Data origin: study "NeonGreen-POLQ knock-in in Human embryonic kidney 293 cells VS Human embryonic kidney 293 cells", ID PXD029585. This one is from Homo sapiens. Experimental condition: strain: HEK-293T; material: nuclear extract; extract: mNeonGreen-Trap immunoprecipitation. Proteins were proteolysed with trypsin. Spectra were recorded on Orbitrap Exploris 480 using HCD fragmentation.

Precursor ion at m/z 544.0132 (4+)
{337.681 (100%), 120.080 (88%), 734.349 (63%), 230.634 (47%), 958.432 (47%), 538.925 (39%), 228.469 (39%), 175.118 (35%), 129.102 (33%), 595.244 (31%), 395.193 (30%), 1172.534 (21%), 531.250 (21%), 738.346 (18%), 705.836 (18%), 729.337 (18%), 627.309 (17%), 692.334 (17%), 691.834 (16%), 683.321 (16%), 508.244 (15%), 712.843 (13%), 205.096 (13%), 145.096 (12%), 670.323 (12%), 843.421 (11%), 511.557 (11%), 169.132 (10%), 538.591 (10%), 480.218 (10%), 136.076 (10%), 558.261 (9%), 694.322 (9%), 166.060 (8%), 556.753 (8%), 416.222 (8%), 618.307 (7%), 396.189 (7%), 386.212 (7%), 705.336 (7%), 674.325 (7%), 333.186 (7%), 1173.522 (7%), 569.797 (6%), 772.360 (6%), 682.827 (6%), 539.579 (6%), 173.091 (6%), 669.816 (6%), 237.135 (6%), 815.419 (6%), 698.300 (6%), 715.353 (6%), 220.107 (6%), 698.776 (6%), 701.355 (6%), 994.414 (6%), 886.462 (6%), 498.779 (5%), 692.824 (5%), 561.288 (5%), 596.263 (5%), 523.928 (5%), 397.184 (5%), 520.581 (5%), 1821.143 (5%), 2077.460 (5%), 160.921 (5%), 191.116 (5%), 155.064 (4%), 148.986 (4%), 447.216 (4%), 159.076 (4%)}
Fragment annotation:
175.118: y(1)
333.186: y(3)
480.218: y(4)
595.244: y(5)
694.322: y(6)
396.189: y(7)^2
173.091: b(2)
386.212: b(4)
569.797: b(11)^2
627.309: b(12)^2
691.834: b(13)^2
416.222: y(4)-CH4SO
531.250: y(5)-CH4SO
561.288: b(11)-NH3^2
618.307: b(12)-H2O^2
682.827: b(13)-H2O^2
683.321: b(13)-NH3^2
145.096: a(2)
692.334: b(13)^2+i
Leading candidate: TAGRPGKENINDEPVDM[+15.9949]SAR
Reliability: 99%
Molecular formula: C87H145N29O34S; Mass error: +0.3 ppm; Matched intensity: 22%; From protein: Transcriptional repressor p66-beta (GATAD2B, Q8WXI9); Residues: 91-110; Order not fixed by the main ion series: T1-A2, G3-R4, P5-N11, S18-A19